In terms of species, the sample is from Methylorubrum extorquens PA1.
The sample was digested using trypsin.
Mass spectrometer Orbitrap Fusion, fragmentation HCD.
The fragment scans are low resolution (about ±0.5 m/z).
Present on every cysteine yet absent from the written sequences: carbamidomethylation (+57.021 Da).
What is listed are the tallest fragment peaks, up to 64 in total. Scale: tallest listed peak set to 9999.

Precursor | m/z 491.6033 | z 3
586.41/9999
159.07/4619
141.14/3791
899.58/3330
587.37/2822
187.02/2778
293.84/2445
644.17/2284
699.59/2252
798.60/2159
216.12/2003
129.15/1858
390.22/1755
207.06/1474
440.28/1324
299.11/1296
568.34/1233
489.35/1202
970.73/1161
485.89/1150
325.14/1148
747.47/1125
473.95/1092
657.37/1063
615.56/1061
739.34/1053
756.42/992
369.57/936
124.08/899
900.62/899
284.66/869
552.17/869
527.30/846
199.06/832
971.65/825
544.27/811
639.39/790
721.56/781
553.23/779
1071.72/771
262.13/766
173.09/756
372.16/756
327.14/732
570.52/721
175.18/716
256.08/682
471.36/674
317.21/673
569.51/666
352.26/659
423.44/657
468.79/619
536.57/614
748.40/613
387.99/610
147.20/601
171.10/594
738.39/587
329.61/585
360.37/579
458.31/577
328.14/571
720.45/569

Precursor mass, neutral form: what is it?
Taking the proton mass 1.00728 off the m/z and then multiplying by 3 gives 1471.788 Da.

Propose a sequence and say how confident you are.
GETNTATVLPVKDK
Assignment confidence: 99%
Other candidates: n/a

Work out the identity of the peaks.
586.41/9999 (y5)
159.07/4619 (a2)
141.14/3791 (?)
899.58/3330 (y8)
587.37/2822 (y5 13C)
187.02/2778 (b2)
293.84/2445 (y5²⁺)
644.17/2284 (y12²⁺)
699.59/2252 (y6 or y13-H2O²⁺)
798.60/2159 (y7)
216.12/2003 (?)
129.15/1858 (y1-H2O)
390.22/1755 (y3)
207.06/1474 (?)
440.28/1324 (?)
299.11/1296 (?)
568.34/1233 (y5-H2O)
489.35/1202 (y4)
970.73/1161 (y9)
485.89/1150 (?)
325.14/1148 (?)
747.47/1125 (?)
473.95/1092 (?)
657.37/1063 (b7-H2O)
615.56/1061 (?)
739.34/1053 (?)
756.42/992 (b8-H2O)
369.57/936 (?)
124.08/899 (?)
900.62/899 (y8 13C)
284.66/869 (?)
552.17/869 (?)
527.30/846 (?)
199.06/832 (?)
971.65/825 (y9 13C)
544.27/811 (?)
639.39/790 (?)
721.56/781 (?)
553.23/779 (?)
1071.72/771 (y10)
262.13/766 (y2)
173.09/756 (?)
372.16/756 (?)
327.14/732 (?)
570.52/721 (?)
175.18/716 (?)
256.08/682 (?)
471.36/674 (y4-H2O)
317.21/673 (?)
569.51/666 (?)
352.26/659 (?)
423.44/657 (?)
468.79/619 (?)
536.57/614 (y10²⁺)
748.40/613 (?)
387.99/610 (b8²⁺)
147.20/601 (y1)
171.10/594 (?)
738.39/587 (?)
329.61/585 (?)
360.37/579 (?)
458.31/577 (?)
328.14/571 (?)
720.45/569 (?)

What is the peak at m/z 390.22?
The peak at m/z 390.22 is the ion y3, which here means the last 3 residues (KDK), charge 1+.

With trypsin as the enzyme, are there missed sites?
1, C-terminal to K12.